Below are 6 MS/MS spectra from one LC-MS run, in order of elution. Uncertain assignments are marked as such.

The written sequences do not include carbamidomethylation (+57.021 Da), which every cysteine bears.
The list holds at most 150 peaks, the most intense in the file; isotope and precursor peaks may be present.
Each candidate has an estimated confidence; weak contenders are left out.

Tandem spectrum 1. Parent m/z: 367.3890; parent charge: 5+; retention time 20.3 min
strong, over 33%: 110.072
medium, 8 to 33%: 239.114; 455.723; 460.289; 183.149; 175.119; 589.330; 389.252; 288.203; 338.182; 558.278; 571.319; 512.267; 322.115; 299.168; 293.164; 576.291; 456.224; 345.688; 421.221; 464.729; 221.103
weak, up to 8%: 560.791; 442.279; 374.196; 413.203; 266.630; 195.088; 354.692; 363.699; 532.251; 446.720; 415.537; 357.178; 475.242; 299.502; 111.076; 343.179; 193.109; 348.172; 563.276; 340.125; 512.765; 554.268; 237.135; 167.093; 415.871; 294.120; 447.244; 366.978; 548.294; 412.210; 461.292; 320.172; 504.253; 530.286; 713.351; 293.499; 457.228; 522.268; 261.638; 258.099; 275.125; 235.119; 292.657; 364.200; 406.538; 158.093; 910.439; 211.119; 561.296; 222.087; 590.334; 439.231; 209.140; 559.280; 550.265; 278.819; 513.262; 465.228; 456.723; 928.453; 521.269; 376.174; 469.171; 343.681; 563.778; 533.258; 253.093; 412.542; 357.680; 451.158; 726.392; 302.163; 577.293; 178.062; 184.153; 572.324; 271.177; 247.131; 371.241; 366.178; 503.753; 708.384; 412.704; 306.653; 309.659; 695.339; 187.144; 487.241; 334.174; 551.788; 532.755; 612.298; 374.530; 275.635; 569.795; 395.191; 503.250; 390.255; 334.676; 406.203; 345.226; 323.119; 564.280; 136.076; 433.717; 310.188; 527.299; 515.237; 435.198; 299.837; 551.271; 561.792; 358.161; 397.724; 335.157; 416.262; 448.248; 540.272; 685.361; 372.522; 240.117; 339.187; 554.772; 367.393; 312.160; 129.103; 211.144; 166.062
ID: [Acetyl]-AHVAHHPISDHEATLR (confidence 99%)
PTMs: acetylation on the N-terminus
What each peak is: 175.12 is y1 | 288.20 is y2 | 389.25 is y3 | 460.29 is y4 | 589.33 is y5 | 726.39 is y6 | 363.70 is y6 2+ | 928.45 is y8 | 464.73 is y8 2+ | 521.27 is y9 2+ | 569.80 is y10 2+ | 421.22 is b4 | 558.28 is b5 | 695.34 is b6 | 348.17 is b6 2+ | 554.27 is b10 2+ | 415.54 is b11 3+ | 158.09 is y1-NH3 | 271.18 is y2-NH3 | 371.24 is y3-H2O | 442.28 is y4-H2O | 571.32 is y5-H2O | 708.38 is y6-H2O | 354.69 is y6-H2O 2+ | 412.21 is y7-H2O 2+ | 412.70 is y7-NH3 2+ | 910.44 is y8-H2O | 455.72 is y8-H2O 2+ | 512.27 is y9-H2O 2+ | 560.79 is y10-H2O 2+ | 540.27 is b5-H2O | 530.29 is a5 | 183.15 is PI-CO internal | 209.14 is HV-CO internal | 211.14 is PI internal | 235.12 is HP internal | 237.14 is HV internal | 247.13 is HH-CO internal | 253.09 is DH internal | 275.13 is HH internal | 322.12 is SDH-H2O internal | 340.13 is SDH internal | 413.20 is PISD internal | 469.17 is SDHE internal | 550.27 is PISDH internal | 110.07 is imm. H | 111.08 is imm. H iso1 | 184.15 is PI-CO internal iso1 | 323.12 is SDH-H2O internal iso1 | 364.20 is y6 2+ iso1 | 390.26 is y3 iso1 | 415.87 is b11 3+ iso1 | 456.22 is y8-H2O 2+ iso1 | 456.72 is y8-H2O 2+ iso2 | 461.29 is y4 iso1 | 465.23 is y8 2+ iso1 | 512.77 is y9-H2O 2+ iso1 | 551.27 is PISDH internal iso1 | 554.77 is b10 2+ iso1 | 559.28 is b5 iso1 | 561.30 is y10-H2O 2+ iso1 | 561.79 is y10-H2O 2+ iso2 | 572.32 is y5-H2O iso1 | 590.33 is y5 iso1

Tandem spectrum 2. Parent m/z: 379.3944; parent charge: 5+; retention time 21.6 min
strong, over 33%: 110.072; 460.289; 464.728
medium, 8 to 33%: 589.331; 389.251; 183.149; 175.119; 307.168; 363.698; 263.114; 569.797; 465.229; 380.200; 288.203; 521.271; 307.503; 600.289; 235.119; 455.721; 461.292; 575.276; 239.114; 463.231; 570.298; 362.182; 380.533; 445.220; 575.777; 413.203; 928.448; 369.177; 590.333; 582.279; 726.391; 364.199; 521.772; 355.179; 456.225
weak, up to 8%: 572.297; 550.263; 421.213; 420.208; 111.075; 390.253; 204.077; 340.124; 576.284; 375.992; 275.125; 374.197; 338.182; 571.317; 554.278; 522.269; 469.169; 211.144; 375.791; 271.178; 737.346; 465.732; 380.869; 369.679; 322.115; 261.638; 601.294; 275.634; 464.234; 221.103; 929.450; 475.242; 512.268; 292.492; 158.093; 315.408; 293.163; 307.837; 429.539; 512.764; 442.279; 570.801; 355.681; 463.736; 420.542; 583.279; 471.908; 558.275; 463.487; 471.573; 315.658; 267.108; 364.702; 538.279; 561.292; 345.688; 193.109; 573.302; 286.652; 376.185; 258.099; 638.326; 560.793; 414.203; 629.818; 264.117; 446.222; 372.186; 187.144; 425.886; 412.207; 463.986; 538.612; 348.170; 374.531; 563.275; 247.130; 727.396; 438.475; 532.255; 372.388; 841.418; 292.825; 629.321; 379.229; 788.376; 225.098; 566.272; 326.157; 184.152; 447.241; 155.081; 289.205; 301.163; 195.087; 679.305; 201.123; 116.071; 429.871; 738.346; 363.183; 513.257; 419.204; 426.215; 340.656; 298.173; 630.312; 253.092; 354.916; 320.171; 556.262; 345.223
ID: [Acetyl]-THVTHHPLSDHEATLR (confidence 50%); alternatively [Acetyl]-THVTHHPISDHEATLR (confidence 50%)
The I/L forms fit the peaks equally well.
What each peak is (top candidate): 175.12 is y1 | 288.20 is y2 | 389.25 is y3 | 460.29 is y4 | 589.33 is y5 | 726.39 is y6 | 363.70 is y6 2+ | 841.42 is y7 | 421.21 is y7 2+ | 928.45 is y8 | 464.73 is y8 2+ | 521.27 is y9 2+ | 569.80 is y10 2+ | 638.33 is y11 2+ | 425.89 is y11 3+ | 471.57 is y12 3+ | 538.28 is y14 3+ | 158.09 is y1-NH3 | 271.18 is y2-NH3 | 442.28 is y4-H2O | 571.32 is y5-H2O | 412.21 is y7-H2O 2+ | 455.72 is y8-H2O 2+ | 512.27 is y9-H2O 2+ | 560.79 is y10-H2O 2+ | 629.32 is y11-H2O 2+ | 629.82 is y11-NH3 2+ | 263.11 is b2-H2O | 362.18 is b3-H2O | 463.23 is b4-H2O | 600.29 is b5-H2O | 737.35 is b6-H2O | 369.18 is b6-H2O 2+ | 575.28 is b10-H2O 2+ | 116.07 is a1 | 375.79 is prec-H2O 5+ | 375.99 is prec-NH3 5+ | 183.15 is PL-CO internal | 201.12 is VT internal | 211.14 is PL internal | 221.10 is TH-H2O internal | 225.10 is DH-CO internal | 235.12 is HP internal | 239.11 is TH internal | 247.13 is HH-CO internal | 253.09 is DH internal | 267.11 is HE internal | 275.13 is HH internal | 320.17 is HVT-H2O internal | 322.12 is SDH-H2O internal | 338.18 is HVT internal | 340.12 is SDH internal | 413.20 is PLSD internal | 469.17 is SDHE internal | 475.24 is HVTH internal | 550.26 is PLSDH internal | 679.31 is PLSDHE internal | 110.07 is imm. H | 111.08 is imm. H iso1 | 184.15 is PL-CO internal iso1 | 264.12 is b2-H2O iso1 | 289.21 is y2 iso1 | 363.18 is b3-H2O iso1 | 364.20 is y6 2+ iso1 | 364.70 is y6 2+ iso2 | 369.68 is b6-H2O 2+ iso1 | 390.25 is y3 iso1 | 414.20 is PLSD internal iso1 | 456.23 is y8-H2O 2+ iso1 | 461.29 is y4 iso1 | 465.23 is y8 2+ iso1 | 465.73 is y8 2+ iso2 | 471.91 is y12 3+ iso1 | 521.77 is y9 2+ iso1 | 522.27 is y9 2+ iso2 | 538.61 is y14 3+ iso1 | 561.29 is y10-H2O 2+ iso1 | 570.30 is y10 2+ iso1 | 570.80 is y10 2+ iso2 | 575.78 is b10-H2O 2+ iso1 | 576.28 is b10-H2O 2+ iso2 | 590.33 is y5 iso1 | 601.29 is b5-H2O iso1 | 727.40 is y6 iso1 | 738.35 is b6-H2O iso1 | 929.45 is y8 iso1

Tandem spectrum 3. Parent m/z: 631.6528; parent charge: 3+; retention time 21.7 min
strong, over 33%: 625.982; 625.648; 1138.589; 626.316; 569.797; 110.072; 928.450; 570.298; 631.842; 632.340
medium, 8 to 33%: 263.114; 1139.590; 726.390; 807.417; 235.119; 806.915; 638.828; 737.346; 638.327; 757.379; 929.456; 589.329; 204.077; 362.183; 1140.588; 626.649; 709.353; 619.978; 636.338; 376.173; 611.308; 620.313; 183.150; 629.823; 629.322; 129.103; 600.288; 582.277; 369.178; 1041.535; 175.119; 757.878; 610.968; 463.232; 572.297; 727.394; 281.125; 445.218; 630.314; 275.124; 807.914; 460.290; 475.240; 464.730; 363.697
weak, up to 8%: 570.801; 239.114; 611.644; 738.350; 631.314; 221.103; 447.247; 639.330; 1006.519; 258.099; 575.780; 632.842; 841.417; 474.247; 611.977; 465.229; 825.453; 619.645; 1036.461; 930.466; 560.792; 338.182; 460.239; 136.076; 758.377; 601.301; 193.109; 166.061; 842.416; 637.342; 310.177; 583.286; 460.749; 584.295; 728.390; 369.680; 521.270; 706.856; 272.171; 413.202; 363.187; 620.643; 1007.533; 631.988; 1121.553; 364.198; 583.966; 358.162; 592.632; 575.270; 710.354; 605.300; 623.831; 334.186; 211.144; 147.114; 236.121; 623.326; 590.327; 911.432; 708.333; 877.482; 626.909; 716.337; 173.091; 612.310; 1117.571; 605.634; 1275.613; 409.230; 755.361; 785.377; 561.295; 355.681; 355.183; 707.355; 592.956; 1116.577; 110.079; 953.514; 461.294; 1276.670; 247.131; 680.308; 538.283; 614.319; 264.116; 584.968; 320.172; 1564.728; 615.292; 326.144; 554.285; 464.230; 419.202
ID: [Acetyl]-THVTHHPISDHEATLR (confidence 50%); alternatively [Acetyl]-THVTHHPLSDHEATLR (confidence 50%)
The I/L forms fit the peaks equally well.
What each peak is (top candidate): 175.12 is y1 | 460.29 is y4 | 589.33 is y5 | 726.39 is y6 | 363.70 is y6 2+ | 841.42 is y7 | 928.45 is y8 | 464.73 is y8 2+ | 1041.54 is y9 | 521.27 is y9 2+ | 1138.59 is y10 | 569.80 is y10 2+ | 638.33 is y11 2+ | 706.86 is y12 2+ | 757.38 is y13 2+ | 806.92 is y14 2+ | 583.97 is y15 3+ | 281.13 is b2 | 755.36 is b6 | 355.18 is y6-NH3 2+ | 1121.55 is y10-NH3 | 560.79 is y10-H2O 2+ | 629.32 is y11-H2O 2+ | 263.11 is b2-H2O | 362.18 is b3-H2O | 463.23 is b4-H2O | 600.29 is b5-H2O | 737.35 is b6-H2O | 369.18 is b6-H2O 2+ | 474.25 is b8-H2O 2+ | 708.33 is b12-H2O 2+ | 625.65 is prec-H2O 3+ | 625.98 is prec-NH3 3+ | 173.09 is AT internal | 183.15 is PI-CO internal | 211.14 is PI internal | 221.10 is TH-H2O internal | 235.12 is HP internal | 239.11 is TH internal | 247.13 is HH-CO internal | 275.12 is HH internal | 320.17 is HVT-H2O internal | 338.18 is HVT internal | 358.16 is THH-H2O internal | 376.17 is THH internal | 413.20 is PISD internal | 475.24 is HVTH internal | 110.07 is imm. H | 236.12 is HP internal iso1 | 264.12 is b2-H2O iso1 | 363.19 is b3-H2O iso1 | 364.20 is y6 2+ iso1 | 369.68 is b6-H2O 2+ iso1 | 461.29 is y4 iso1 | 465.23 is y8 2+ iso1 | 561.30 is y10-H2O 2+ iso1 | 570.30 is y10 2+ iso1 | 570.80 is y10 2+ iso2 | 584.30 is y15 3+ iso1 | 590.33 is y5 iso1 | 626.32 is prec-NH3 3+ iso1 | 626.65 is prec-NH3 3+ iso2 | 629.82 is y11-H2O 2+ iso1 | 638.83 is y11 2+ iso1 | 639.33 is y11 2+ iso2 | 707.36 is y12 2+ iso1 | 727.39 is y6 iso1 | 738.35 is b6-H2O iso1 | 757.88 is y13 2+ iso1 | 758.38 is y13 2+ iso2 | 807.42 is y14 2+ iso1 | 807.91 is y14 2+ iso2 | 842.42 is y7 iso1 | 929.46 is y8 iso1 | 930.47 is y8 iso2 | 1139.59 is y10 iso1 | 1140.59 is y10 iso2

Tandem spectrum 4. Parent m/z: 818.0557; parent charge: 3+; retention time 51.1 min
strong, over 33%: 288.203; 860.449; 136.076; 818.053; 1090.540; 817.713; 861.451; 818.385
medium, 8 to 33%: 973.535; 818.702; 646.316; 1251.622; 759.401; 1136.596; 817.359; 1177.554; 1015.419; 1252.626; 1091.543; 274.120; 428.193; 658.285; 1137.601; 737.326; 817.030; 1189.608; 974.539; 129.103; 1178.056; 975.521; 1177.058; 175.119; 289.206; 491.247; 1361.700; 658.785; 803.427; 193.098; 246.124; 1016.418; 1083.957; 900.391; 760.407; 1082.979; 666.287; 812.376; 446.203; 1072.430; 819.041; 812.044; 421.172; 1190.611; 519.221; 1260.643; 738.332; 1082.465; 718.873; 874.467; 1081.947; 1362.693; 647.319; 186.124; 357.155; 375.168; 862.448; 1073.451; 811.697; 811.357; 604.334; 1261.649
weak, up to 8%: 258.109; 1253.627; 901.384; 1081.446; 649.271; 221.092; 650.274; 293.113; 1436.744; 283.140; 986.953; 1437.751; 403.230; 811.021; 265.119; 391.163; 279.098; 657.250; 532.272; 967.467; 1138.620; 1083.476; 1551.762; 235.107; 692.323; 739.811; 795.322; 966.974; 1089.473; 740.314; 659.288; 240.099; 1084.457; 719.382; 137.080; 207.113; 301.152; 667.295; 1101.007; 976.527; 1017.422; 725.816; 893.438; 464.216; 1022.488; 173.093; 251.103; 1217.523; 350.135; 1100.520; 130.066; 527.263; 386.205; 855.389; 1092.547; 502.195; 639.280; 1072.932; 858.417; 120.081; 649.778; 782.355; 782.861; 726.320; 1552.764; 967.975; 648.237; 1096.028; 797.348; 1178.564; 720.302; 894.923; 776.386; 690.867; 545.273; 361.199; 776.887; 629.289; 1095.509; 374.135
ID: [Acetyl]-GYEQFAYDGKDYLTLNEDLR (confidence 90%)
PTMs: acetylation on the N-terminus
What each peak is: 175.12 is y1 | 288.20 is y2 | 403.23 is y3 | 532.27 is y4 | 646.32 is y5 | 759.40 is y6 | 860.45 is y7 | 973.54 is y8 | 1136.60 is y9 | 1251.62 is y10 | 1436.74 is y12 | 718.87 is y12 2+ | 1551.76 is y13 | 776.39 is y13 2+ | 893.44 is y15 2+ | 966.97 is y16 2+ | 1177.06 is y19 2+ | 386.21 is y3-NH3 | 629.29 is y5-NH3 | 1361.70 is y11-H2O | 1022.49 is y17-NH3 2+ | 374.14 is b3-H2O | 502.20 is b4-H2O | 720.30 is b6-H2O | 235.11 is a2 | 812.04 is prec-H2O 3+ | 818.05 is prec 3+ | 186.12 is GK internal | 240.10 is EQ-H2O internal | 251.10 is YD-CO internal | 258.11 is EQ internal | 265.12 is YE-CO internal | 279.10 is YD internal | 293.11 is YE internal | 301.15 is DGK internal | 350.14 is AYD internal | 421.17 is YEQ internal | 464.22 is YDGK internal | 120.08 is imm. F | 136.08 is imm. Y | 137.08 is imm. Y iso1 | 289.21 is y2 iso1 | 647.32 is y5 iso1 | 760.41 is y6 iso1 | 776.89 is y13 2+ iso1 | 812.38 is prec-H2O 3+ iso1 | 818.39 is prec 3+ iso1 | 861.45 is y7 iso1 | 862.45 is y7 iso2 | 974.54 is y8 iso1 | 1137.60 is y9 iso1 | 1177.55 is y19 2+ iso1 | 1178.06 is y19 2+ iso2 | 1178.56 is y19 2+ iso3 | 1252.63 is y10 iso1 | 1253.63 is y10 iso2 | 1362.69 is y11-H2O iso1 | 1437.75 is y12 iso1 | 1552.76 is y13 iso1

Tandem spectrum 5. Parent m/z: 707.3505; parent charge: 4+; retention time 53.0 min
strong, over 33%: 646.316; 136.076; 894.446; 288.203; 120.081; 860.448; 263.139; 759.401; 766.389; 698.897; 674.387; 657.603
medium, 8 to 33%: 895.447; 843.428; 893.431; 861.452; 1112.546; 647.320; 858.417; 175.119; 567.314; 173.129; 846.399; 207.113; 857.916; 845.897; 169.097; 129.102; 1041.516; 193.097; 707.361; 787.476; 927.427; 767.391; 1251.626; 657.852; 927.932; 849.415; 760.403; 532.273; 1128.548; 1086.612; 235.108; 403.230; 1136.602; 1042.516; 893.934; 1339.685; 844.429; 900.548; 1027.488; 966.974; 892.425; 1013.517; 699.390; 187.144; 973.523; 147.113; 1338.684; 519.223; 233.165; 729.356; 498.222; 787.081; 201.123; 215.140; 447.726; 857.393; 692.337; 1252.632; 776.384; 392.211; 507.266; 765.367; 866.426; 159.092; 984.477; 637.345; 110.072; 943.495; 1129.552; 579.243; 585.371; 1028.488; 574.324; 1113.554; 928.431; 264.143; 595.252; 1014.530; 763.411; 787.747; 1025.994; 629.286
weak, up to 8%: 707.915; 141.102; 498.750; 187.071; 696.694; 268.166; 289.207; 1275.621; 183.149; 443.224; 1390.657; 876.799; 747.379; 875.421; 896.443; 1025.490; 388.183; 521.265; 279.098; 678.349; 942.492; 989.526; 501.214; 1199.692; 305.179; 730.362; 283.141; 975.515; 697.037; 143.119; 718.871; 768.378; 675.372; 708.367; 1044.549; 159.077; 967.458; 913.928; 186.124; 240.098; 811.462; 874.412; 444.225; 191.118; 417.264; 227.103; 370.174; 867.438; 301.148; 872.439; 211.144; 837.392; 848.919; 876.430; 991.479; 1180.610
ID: FLRGYEQFAYDGKDYLTLNEDLR (confidence 99%)
PTMs: none
What each peak is: 175.12 is y1 | 288.20 is y2 | 403.23 is y3 | 532.27 is y4 | 646.32 is y5 | 759.40 is y6 | 860.45 is y7 | 973.52 is y8 | 1136.60 is y9 | 1251.63 is y10 | 718.87 is y12 2+ | 776.38 is y13 2+ | 857.92 is y14 2+ | 893.43 is y15 2+ | 966.97 is y16 2+ | 417.26 is b3 | 637.35 is b5 | 766.39 is b6 | 894.45 is b7 | 447.73 is b7 2+ | 1041.52 is b8 | 521.27 is b8 2+ | 1112.55 is b9 | 1275.62 is b10 | 1390.66 is b11 | 845.90 is b14 2+ | 927.43 is b15 2+ | 629.29 is y5-NH3 | 843.43 is y7-NH3 | 848.92 is y14-H2O 2+ | 849.42 is y14-NH3 2+ | 837.39 is b14-NH3 2+ | 1025.49 is b17-H2O 2+ | 1025.99 is b17-NH3 2+ | 233.17 is a2 | 1013.52 is a8 | 186.12 is GK internal | 187.14 is LT-CO internal | 207.11 is AY-CO internal | 215.14 is LT internal | 235.11 is AY internal | 279.10 is YD internal | 301.15 is DGK internal | 120.08 is imm. F | 136.08 is imm. Y | 289.21 is y2 iso1 | 647.32 is y5 iso1 | 760.40 is y6 iso1 | 767.39 is b6 iso1 | 844.43 is y7-NH3 iso1 | 846.40 is b14 2+ iso1 | 858.42 is y14 2+ iso1 | 861.45 is y7 iso1 | 893.93 is y15 2+ iso1 | 895.45 is b7 iso1 | 896.44 is b7 iso2 | 927.93 is b15 2+ iso1 | 928.43 is b15 2+ iso2 | 1042.52 is b8 iso1 | 1113.55 is b9 iso1 | 1252.63 is y10 iso1

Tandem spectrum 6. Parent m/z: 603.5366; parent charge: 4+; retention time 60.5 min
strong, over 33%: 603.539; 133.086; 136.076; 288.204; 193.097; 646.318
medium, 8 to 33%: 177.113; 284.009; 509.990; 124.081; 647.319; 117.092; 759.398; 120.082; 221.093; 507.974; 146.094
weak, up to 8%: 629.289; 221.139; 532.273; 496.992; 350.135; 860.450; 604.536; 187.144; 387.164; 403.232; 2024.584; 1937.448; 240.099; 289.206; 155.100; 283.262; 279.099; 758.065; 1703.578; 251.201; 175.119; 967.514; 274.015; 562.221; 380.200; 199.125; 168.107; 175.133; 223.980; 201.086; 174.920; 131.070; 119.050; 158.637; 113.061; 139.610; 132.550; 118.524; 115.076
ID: GYEQFAYDGKDYLTLNEDLR via the M+1 peak (confidence 90%)
PTMs: none
What each peak is: 175.12 is y1 | 288.20 is y2 | 403.23 is y3 | 532.27 is y4 | 646.32 is y5 | 759.40 is y6 | 380.20 is y6 2+ | 860.45 is y7 | 221.09 is b2 | 350.14 is b3 | 629.29 is y5-NH3 | 193.10 is a2 | 279.10 is YD internal | 120.08 is imm. F | 136.08 is imm. Y | 289.21 is y2 iso1 | 647.32 is y5 iso1

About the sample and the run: Taxonomy: Homo sapiens. The protease used was trypsin. Peptide fragmentation: HCD.